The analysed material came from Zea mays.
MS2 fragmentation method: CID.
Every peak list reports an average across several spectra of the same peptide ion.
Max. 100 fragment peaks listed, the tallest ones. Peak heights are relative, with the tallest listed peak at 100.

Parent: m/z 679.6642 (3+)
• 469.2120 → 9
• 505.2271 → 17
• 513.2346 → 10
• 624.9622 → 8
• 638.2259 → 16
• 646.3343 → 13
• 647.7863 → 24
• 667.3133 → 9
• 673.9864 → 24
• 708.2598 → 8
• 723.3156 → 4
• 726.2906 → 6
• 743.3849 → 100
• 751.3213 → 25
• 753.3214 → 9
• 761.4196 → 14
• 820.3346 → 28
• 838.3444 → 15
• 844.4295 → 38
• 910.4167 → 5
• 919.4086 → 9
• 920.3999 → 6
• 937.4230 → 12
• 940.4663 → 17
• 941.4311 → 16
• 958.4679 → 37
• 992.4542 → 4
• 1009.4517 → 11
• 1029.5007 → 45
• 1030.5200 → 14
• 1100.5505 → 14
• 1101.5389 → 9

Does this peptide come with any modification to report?
Yes. To report: carbamidomethylation on C2 and carbamidomethylation on C4.

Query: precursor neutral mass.
First m/z − 1.00728, then × 3: 2035.971 Da.

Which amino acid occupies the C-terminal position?
K, lysine.

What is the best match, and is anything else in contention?
#1 FC[Carbamidomethyl]GC[Carbamidomethyl]LLSVAANTPAEELGK	very strong

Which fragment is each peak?
- 638.2259: b5
- 646.3343: y6
- 673.9864: precursor-NH3^3+
- 723.3156: a6
- 743.3849: y7
- 751.3213: b6
- 820.3346: b7-H2O
- 838.3444: b7
- 844.4295: y8
- 919.4086: b8-H2O
- 920.3999: b8-H2O iso1
- 937.4230: b8
- 940.4663: y9-H2O
- 941.4311: y9-NH3
- 958.4679: y9
- 1029.5007: y10
- 1030.5200: y10 iso1
- 1100.5505: y11
- 1101.5389: y11 iso1

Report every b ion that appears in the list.
b5, b6, b7 and b8.